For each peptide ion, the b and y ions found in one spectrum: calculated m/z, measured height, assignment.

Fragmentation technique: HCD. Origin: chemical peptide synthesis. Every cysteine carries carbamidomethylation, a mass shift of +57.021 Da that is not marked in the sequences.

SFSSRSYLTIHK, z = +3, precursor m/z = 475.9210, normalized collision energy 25
147.113	20	y1
235.108	90	b2
284.172	20	y2
498.303	40	y4
552.812	50	y9^2
596.328	999	y10^2
611.388	20	y5
669.862	70	y11^2
815.368	20	b7

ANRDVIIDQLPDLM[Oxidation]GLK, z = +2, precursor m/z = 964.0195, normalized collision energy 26
147.113	143	y1
260.197	95	y2
317.218	214	y3
342.188	71	b3
457.215	143	b4
464.254	95	y4
513.272	48	b9^2
556.284	71	b5
569.814	71	b10^2
577.338	476	y5
669.368	238	b6
732.396	48	b13^2
782.452	333	b7
789.417	595	y7
834.425	143	b15^2
890.967	119	b16^2
897.479	999	b8
902.502	119	y8
928.501	71	y16^2
1025.537	309	b9
1030.560	380	y9
1138.621	999	b10
1145.587	214	y10
1235.674	48	b11
1258.671	143	y11
1350.701	690	b12
1371.755	71	y12
1463.785	143	b13
1470.824	48	y13
1610.821	119	b14
1667.842	71	b15
1780.926	71	b16

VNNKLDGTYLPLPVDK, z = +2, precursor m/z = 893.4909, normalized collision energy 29
147.113	120	y1
214.119	140	b2
262.140	210	y2
328.162	80	b3
456.257	80	b4
458.261	999	y4
569.341	210	b5
608.322	30	b11^2
668.398	649	y6
684.367	160	b6
713.390	30	b13^2
729.914	100	y13^2
741.389	40	b7
781.482	150	y7
786.935	150	y14^2
842.437	50	b8
843.957	90	y15^2
944.545	100	y8
1005.500	70	b9
1045.593	50	y9
1102.614	210	y10
1118.584	180	b10
1215.637	30	b11
1217.641	450	y11
1328.721	200	b12
1330.725	370	y12
1458.820	30	y13
1572.863	30	y14
1639.869	40	b15

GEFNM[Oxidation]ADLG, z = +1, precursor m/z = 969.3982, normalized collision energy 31
187.071	140	b2
189.123	50	y2
334.140	120	b3
522.223	160	y5
595.218	999	b5
636.266	110	y6
666.255	180	b6
781.282	260	b7
894.366	120	b8